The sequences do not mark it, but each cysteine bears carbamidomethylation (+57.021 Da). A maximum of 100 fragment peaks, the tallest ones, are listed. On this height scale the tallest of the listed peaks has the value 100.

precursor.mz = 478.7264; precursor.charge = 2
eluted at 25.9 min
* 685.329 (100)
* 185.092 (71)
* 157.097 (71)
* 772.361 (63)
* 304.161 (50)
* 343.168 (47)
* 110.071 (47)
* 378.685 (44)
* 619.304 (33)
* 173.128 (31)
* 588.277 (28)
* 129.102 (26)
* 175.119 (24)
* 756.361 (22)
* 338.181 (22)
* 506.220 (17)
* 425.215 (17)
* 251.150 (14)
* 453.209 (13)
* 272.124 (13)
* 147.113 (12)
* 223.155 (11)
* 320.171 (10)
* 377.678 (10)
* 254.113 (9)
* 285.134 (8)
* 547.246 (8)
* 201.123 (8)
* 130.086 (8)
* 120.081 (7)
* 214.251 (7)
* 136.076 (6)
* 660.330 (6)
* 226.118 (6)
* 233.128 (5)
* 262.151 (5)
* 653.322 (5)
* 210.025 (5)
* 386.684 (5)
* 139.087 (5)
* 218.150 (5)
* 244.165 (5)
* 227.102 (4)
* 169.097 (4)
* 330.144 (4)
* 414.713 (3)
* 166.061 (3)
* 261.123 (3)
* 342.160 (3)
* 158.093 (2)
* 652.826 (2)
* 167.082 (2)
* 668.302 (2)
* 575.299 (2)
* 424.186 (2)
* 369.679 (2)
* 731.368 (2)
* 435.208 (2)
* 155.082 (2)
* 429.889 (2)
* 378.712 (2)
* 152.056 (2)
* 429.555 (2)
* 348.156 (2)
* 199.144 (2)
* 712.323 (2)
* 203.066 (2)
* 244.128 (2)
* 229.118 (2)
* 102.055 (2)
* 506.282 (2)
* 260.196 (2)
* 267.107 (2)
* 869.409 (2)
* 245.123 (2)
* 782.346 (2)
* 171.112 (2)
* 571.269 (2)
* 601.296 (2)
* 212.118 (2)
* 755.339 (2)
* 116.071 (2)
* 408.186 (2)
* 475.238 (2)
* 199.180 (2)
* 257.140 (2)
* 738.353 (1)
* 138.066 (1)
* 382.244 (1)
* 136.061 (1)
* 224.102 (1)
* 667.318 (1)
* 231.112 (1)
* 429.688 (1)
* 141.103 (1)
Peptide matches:
- SPSPYYSR 99%
PTMs: none
Formula: C43H61N11O14
Precursor error: -1.8 ppm
Explained intensity: 50%
Cleavages seen: 7 of 7
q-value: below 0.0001
Order not shown by the fragments: none
Annotated peaks: y5 (685.329), b2 (185.092), a2 (157.097), y6 (772.361), y5²⁺ (343.168), y4 (588.277), y1 (175.119), y3 (425.215), b3 (272.124), y6-H2O²⁺ (377.678), b3-H2O (254.113), imm(Y) (136.076), int. PY-CO (233.128), y2 (262.151), y6²⁺ (386.684), int. SPY-H2O (330.144), int. PY (261.123), y1-NH3 (158.093), b2-H2O (167.082), y5-NH3 (668.302), int. PYY (424.186), y7²⁺ (435.208), int. SPY (348.156), a3 (244.128), y7 (869.409), y2-NH3 (245.123), y6-NH3 (755.339), y3-NH3 (408.186), y5-H2O (667.318)

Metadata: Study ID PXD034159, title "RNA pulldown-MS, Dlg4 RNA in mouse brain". organism=Mus musculus. Sample details: material: brain lysate; extract: RNA pulldown eluate (biotin elution). The peptides result from digestion with trypsin. Acquisition was done on Q Exactive HF.